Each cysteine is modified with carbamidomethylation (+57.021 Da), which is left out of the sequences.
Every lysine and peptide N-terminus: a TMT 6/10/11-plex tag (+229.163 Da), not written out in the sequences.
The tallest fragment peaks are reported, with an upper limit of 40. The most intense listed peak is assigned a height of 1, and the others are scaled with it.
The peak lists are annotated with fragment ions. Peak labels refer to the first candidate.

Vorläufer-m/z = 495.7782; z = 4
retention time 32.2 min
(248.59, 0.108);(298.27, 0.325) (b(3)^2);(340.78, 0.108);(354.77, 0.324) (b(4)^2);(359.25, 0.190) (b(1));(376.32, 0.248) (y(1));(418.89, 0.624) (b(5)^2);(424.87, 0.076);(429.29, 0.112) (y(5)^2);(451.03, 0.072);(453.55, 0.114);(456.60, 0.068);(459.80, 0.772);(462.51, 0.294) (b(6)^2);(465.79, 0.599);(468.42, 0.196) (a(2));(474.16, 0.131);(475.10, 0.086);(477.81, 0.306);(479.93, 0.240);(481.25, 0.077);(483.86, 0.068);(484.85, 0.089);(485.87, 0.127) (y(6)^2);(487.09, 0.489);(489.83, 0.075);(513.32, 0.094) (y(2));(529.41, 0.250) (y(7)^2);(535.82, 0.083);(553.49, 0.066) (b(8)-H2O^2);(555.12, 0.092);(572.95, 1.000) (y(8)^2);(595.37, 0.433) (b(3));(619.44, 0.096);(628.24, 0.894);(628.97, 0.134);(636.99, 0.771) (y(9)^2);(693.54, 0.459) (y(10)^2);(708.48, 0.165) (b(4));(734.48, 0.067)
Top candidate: EHVLQSSLSQEHK
Conf.: 99%
Competing matches: none close
Formula: C80[13C]8H144N22[15N]2O27
Calculated mass: 1979.0842 Da
Error: -0.2 ppm
Intensity explained: 54%
Protein: DNA-binding protein RFX5 (RFX5, P48382)
Protein positions: 597-609
Order taken from the database: H2-V3, S9-E11

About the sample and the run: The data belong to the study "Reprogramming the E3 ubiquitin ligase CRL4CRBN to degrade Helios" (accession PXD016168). The sample under study is from Homo sapiens. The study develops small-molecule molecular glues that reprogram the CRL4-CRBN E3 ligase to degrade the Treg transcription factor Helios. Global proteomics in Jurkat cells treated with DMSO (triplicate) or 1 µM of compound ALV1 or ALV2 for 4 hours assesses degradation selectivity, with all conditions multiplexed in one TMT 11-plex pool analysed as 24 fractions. Sample details: run type: fraction series; strain: Jurkat; material: cells; health: T-cell acute lymphoblastic leukemia cell line; time: 4 hours; tmt channels: vehicle (DMSO) x3, ALV1 1 µM, ALV2 1 µM; fraction: 8. Proteins were cut into peptides with trypsin. Note that the data were acquired on Orbitrap Fusion Lumos with CID fragmentation. The fragment scans are low resolution (about ±0.5 m/z).